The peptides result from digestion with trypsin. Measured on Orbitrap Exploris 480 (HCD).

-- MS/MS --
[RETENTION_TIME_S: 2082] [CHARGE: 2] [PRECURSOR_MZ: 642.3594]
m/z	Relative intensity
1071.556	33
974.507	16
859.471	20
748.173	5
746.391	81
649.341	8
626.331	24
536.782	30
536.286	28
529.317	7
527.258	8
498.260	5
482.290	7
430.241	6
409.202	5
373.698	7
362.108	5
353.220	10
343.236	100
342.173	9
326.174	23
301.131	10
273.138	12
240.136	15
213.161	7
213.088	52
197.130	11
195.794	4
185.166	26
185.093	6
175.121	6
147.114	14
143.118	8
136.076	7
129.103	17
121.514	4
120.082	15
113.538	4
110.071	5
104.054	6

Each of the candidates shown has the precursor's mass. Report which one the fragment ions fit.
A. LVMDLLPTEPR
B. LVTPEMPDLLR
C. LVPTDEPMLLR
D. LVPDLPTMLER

Choice D, LVPDLPTMLER. Looking at matched b and y ions, we get 4 for A, 4 for B, 5 for C and 10 for D.

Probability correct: 0.99
Interpreted peaks:
| m/z | ion |
|---|---|
| 104.054 | imm. M |
| 175.121 | y1 |
| 185.166 | a2 |
| 213.161 | b2 |
| 326.174 | int PDL |
| 373.698 | y6^2 |
| 430.241 | y7^2 |
| 536.286 | y9^2 |
| 536.782 | y9^2 M+1 |
| 649.341 | y5 |
| 746.391 | y6 |
| 859.471 | y7 |
| 974.507 | y8 |
| 1071.556 | y9 |